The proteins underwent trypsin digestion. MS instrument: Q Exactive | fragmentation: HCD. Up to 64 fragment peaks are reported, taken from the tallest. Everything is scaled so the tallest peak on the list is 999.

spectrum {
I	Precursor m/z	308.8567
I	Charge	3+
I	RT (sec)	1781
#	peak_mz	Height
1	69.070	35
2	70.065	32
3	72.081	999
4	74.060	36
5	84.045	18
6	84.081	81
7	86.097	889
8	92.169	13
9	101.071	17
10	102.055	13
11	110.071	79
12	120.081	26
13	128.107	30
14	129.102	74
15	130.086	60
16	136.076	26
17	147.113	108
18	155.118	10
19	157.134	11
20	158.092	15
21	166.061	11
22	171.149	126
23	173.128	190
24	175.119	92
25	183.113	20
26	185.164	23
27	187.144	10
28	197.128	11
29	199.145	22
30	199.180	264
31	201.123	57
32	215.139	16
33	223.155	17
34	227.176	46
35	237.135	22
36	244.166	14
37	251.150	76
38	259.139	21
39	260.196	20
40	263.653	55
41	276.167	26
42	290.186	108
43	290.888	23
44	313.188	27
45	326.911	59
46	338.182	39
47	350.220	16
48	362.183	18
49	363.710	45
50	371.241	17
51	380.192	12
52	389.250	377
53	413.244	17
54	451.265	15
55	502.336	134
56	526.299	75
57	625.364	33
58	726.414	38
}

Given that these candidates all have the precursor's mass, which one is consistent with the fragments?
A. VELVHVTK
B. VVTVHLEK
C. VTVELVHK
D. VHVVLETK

B
A count of matched b and y ions gives 3 for A, 10 for B, 6 for C and 4 for D.

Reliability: 98%
Peaks accounted for:
mz,ion
72.081,Imm-V
74.060,y1++
84.045,Imm-E-H2O
84.081,Imm-K-NH3
86.097,Imm-L/I
102.055,Imm-E
110.071,Imm-H
129.102,y1-H2O
130.086,y1-NH3
147.113,y1
171.149,a2
173.128,internal VT-CO
183.113,internal VT-H2O
199.145,b2
201.123,internal VT
223.155,internal HL-CO
237.135,internal VH
251.150,internal HL
263.653,y4++
313.188,y5++
338.182,internal TVH
350.220,internal VHL
362.183,internal HLE-H2O
363.710,y6++
380.192,internal HLE
413.244,y7++
451.265,internal TVHL
526.299,y4
625.364,y5
726.414,y6